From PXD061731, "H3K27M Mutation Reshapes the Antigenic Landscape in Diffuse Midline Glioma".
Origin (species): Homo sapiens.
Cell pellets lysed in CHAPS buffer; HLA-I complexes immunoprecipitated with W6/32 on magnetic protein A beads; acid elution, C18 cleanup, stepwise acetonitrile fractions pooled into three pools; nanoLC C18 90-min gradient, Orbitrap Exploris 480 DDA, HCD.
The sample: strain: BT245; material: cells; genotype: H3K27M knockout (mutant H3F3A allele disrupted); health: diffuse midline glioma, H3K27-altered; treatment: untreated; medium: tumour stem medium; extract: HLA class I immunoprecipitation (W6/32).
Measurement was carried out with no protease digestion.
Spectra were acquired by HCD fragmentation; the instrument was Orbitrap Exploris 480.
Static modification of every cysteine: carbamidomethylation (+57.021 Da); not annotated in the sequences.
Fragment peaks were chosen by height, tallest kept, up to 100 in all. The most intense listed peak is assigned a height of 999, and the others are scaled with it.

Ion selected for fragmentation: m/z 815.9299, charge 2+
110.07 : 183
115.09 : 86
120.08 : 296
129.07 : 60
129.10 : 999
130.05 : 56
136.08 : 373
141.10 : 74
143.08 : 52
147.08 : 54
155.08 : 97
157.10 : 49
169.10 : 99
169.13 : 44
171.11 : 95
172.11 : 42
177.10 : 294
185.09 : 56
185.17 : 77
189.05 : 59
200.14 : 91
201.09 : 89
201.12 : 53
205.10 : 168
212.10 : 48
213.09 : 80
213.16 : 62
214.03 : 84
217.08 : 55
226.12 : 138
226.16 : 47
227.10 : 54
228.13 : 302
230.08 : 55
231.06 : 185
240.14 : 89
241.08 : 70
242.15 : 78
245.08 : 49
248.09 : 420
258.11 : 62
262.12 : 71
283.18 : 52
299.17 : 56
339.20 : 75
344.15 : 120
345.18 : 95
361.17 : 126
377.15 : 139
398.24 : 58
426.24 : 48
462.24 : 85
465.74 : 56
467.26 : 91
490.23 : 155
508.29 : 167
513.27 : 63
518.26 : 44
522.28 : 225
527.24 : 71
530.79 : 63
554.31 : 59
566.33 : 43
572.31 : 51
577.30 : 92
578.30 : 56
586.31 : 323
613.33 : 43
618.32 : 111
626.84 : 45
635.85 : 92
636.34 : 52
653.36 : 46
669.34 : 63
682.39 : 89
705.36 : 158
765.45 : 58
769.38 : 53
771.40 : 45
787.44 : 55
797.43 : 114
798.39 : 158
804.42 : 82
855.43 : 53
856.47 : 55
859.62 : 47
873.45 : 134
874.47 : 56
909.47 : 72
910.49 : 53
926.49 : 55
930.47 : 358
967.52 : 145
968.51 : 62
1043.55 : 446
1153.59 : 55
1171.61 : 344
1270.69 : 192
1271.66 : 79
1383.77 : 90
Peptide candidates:
#1 GFGDLKSPAGLQVLND, firm
Theoretical neutral mass: 1629.8362 Da
Precursor error: +5.5 ppm
Intensity explained: 57%
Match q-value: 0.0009
Protein match: Elongation factor 1-beta (EEF1B2, P24534)
Order not fixed by the main ion series: G1-F2, P8-A9, N15-D16
Peak assignments:
- 120.08: Imm-F
- 129.07: int AG
- 141.10: int PA-CO
- 157.10: int SP-CO
- 169.10: int PA
- 171.11: int GL
- 177.10: a2
- 185.09: int SP
- 185.17: int VL-CO
- 200.14: int QV-CO
- 205.10: b2
- 213.16: int VL
- 226.12: int PAG
- 228.13: int QV
- 230.08: y2-H2O
- 231.06: y2-NH3
- 242.15: int LQ
- 248.09: y2
- 262.12: b3
- 299.17: int GLQ
- 339.20: int PAGL
- 344.15: y3-NH3
- 361.17: y3
- 377.15: b4
- 462.24: a5
- 465.74: b10++
- 467.26: int PAGLQ
- 490.23: b5
- 513.27: b11-H2O++
- 522.28: b11++
- 566.33: int PAGLQV
- 577.30: b12-H2O++
- 586.31: b12++
- 618.32: b6
- 626.84: b13-H2O++
- 635.85: b13++
- 705.36: b7
- 855.43: b9-H2O
- 873.45: b9
- 909.47: y9-NH3
- 926.49: y9
- 930.47: b10
- 1043.55: b11
- 1153.59: b12-H2O
- 1171.61: b12
- 1270.69: b13
- 1383.77: b14